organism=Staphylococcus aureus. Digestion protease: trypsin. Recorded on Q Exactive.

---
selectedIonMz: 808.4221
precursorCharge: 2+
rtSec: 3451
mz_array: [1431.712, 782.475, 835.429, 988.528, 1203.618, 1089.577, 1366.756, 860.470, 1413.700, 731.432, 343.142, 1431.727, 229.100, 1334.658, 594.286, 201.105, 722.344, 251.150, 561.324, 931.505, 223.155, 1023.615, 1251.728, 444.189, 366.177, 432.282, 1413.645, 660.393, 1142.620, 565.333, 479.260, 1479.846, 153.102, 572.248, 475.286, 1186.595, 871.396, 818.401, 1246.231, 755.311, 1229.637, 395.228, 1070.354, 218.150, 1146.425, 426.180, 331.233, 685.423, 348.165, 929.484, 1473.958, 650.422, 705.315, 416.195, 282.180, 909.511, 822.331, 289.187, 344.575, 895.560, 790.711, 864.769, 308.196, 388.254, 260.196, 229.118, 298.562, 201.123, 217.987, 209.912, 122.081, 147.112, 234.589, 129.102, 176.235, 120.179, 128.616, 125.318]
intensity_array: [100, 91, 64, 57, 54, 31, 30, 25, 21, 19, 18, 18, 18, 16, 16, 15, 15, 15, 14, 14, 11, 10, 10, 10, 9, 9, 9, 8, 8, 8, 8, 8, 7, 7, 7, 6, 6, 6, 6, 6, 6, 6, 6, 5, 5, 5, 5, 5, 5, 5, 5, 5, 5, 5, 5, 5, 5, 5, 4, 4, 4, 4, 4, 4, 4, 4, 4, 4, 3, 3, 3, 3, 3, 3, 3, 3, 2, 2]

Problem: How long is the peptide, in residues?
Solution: 16 residues in total.

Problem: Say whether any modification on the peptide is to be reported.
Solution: Modifications to report: none.

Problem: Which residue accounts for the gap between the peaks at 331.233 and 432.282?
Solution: The observed gap, 101.049, agrees with the residue mass of threonine (T), 101.048.

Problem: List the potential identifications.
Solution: ALPMNTGAEAVETALK
Confidence: very strong
Alternative assignments: n/a

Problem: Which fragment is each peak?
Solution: y1-H2O at 129.102; y1 at 147.112; int(PM-CO) at 201.105; int(VE-CO) at 201.123; int(PM) at 229.100; int(VE) at 229.118; y2 at 260.196; b3 at 282.180; y3 at 331.233; int(PMN) at 343.142; y4 at 432.282; int(PMNT) at 444.189; y5 at 561.324; int(PMNTGA) at 572.248; y6 at 660.393; y7 at 731.432; y8 at 860.470; y9 at 931.505; y10 at 988.528; y11 at 1089.577; y12-NH3 at 1186.595; y12 at 1203.618; y13 at 1334.658; y14-H2O at 1413.700; y14 at 1431.712

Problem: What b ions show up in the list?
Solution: b3.

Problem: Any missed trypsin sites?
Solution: No, none.